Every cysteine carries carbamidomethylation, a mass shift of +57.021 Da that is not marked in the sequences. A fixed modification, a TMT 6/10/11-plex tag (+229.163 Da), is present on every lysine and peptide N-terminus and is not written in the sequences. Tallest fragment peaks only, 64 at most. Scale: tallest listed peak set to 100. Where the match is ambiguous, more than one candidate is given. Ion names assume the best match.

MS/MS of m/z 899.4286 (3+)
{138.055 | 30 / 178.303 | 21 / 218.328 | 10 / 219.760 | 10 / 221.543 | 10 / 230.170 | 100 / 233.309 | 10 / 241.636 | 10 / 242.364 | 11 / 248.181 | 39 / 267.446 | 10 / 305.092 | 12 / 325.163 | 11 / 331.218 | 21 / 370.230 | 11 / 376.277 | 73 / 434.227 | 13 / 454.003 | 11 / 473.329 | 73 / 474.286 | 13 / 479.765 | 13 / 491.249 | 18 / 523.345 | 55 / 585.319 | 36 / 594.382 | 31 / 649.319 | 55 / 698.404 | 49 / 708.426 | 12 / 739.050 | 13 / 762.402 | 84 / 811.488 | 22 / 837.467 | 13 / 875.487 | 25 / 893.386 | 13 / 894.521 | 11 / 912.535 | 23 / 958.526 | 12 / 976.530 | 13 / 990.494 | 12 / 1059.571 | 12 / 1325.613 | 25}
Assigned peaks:
mz,ion
376.277,y(1)
523.345,y(2)
594.382,y(3)
708.426,y(4)
837.467,y(5)
434.227,b(2)
649.319,b(4)
762.402,b(5)
875.487,b(6)
976.530,b(7)
370.230,b(2)-64
585.319,b(4)-64
698.404,b(5)-64
811.488,b(6)-64
912.535,b(7)-64
958.526,b(7)-18
1059.571,b(8)-64
305.092,internal CGS
230.170,intact tag
Possible identities:
1. GM[Oxidation]SQLITM[Oxidation]ACGSCSNENAFK [almost certain, 99%]
Modifications: oxidation on M2 and oxidation on M8
Precursor error: +5.9 ppm
Neutral mass: 2695.264 Da
Residues whose order the peaks leave open: G1-M2, S3-Q4, M8-N15

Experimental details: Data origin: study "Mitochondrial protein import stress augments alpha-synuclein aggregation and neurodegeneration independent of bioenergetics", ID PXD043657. Taxon: Mus musculus. Mouse model of Parkinson disease expressing A53T alpha-synuclein was compared with the same model carrying a mild mitochondrial protein import clogger (Ant1 mutant). Detergent-insoluble fractions of spinal cord were analysed by TMT proteomics to find co-aggregating mitochondrial proteins. The sample: material: spinal cord, Triton X-100 insoluble fraction; extract: 0.5% Triton X-100 insoluble fraction. The digestion used trypsin. The data come from Orbitrap Fusion Lumos.